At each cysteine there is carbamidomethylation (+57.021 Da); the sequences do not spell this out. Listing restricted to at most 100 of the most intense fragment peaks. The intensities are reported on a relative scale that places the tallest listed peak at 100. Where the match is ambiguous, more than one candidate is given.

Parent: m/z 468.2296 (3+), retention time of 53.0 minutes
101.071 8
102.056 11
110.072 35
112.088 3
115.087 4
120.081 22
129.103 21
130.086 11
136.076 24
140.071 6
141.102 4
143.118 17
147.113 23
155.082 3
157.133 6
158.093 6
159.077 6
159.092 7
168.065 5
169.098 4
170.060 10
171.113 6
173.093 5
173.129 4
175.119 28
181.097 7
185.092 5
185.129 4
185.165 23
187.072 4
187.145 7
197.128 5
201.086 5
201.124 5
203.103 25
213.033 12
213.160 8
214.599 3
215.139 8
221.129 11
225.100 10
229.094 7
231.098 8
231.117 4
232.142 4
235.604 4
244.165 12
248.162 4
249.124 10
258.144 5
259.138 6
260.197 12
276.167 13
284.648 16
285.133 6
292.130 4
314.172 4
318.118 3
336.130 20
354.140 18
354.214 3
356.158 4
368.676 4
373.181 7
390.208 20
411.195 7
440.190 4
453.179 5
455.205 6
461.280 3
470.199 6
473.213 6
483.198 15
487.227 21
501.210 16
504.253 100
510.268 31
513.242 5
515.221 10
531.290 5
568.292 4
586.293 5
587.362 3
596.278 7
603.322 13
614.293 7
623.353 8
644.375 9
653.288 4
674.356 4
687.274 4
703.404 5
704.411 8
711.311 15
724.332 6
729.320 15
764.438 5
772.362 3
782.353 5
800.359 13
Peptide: ESHFIDAVNNTR
Match probability: 99%
Other contenders: none
Modified residues: none | Chemical formula: C59H91N19O21 | Error: +2.3 ppm | Share of listed intensity explained: 50% | Bond coverage: 9 of 11 | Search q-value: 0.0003 | Protein: Protein containing ALS2cr12 (ALS2CR12) signature (pals-26, Q17466) | Taxon: Caenorhabditis elegans | Observed mass: 1401.667 Da
Fragment ions:
ion	m/z
a1	102.056
immonium H	110.072
immonium R-NH3	112.088
immonium F	120.081
AV-CO internal	143.118
y1-NH3	158.093
DA-CO internal	159.077
AV internal	171.113
y1	175.119
DA internal	187.072
SH internal	225.100
NN internal	229.094
y2-NH3	259.138
y2	276.167
HF internal	285.133
b3-H2O	336.130
b3	354.140
b6-H2O²⁺	356.158
y3-NH3	373.181
y3	390.208
a4	473.213
b4-H2O	483.198
y4-NH3	487.227
b4	501.210
y4	504.253
HFID internal	513.242
y5-NH3	586.293
b5-H2O	596.278
y5	603.322
b5	614.293
y6	674.356
b6-H2O	711.311
b6	729.320
y7-NH3	772.362
b7-H2O	782.353
b7	800.359

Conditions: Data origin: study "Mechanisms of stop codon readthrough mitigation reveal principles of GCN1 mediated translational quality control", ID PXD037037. The study covers Caenorhabditis elegans and Homo sapiens. The sample was digested using trypsin. These are HCD spectra acquired on Q Exactive HF.